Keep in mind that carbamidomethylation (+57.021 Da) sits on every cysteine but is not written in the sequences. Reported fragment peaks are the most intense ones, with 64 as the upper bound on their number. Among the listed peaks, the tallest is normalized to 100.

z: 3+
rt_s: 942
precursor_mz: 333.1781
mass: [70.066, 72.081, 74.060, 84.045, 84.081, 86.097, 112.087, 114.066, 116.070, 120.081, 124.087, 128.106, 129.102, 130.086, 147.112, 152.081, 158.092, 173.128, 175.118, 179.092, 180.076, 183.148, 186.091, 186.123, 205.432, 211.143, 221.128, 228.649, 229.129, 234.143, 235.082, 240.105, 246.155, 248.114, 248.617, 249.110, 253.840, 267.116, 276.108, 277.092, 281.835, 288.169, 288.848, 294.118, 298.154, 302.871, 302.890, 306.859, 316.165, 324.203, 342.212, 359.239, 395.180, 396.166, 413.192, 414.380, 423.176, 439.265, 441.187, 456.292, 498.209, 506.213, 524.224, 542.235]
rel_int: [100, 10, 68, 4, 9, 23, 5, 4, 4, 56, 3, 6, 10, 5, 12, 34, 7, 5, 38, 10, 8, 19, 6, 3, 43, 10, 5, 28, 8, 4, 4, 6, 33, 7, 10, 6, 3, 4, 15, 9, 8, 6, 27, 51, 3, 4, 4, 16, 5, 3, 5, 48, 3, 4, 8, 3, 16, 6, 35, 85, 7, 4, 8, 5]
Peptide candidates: {"(ac)-HNFTPLAR": "very likely"}
Explained intensity: 72%; Bonds covered: 7 of 7; Protein match: 3-ketoacyl-CoA thiolase, mitochondrial (Acaa2, Q8BWT1); Precursor neutral mass: 996.512 Da
Ion assignments: 70.066 is Imm-P, 456.292 is y4, 74.060 is Imm-T, 120.081 is Imm-F, 294.118 is b2, 359.239 is y3, 175.118 is y1, 441.187 is b3, 152.081 is a1, 246.155 is y2, 228.649 is y4²⁺, 86.097 is Imm-L/I, 183.148 is internal PL-CO, 423.176 is b3-H2O, 276.108 is b2-H2O, 211.143 is internal PL, 277.092 is b2-NH3, 524.224 is b4-H2O, 413.192 is a3, 180.076 is b1, 229.129 is y2-NH3, 158.092 is y1-NH3, 439.265 is y4-NH3, 112.087 is Imm-R-NH3, 542.235 is b4, 342.212 is y3-NH3

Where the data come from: Sample: Mus musculus. Experimental condition: genotype: wild type; treatment: anti-MCCA antibody pull-down. Proteolytic enzyme: trypsin. Recorded with HCD fragmentation (instrument: Q Exactive).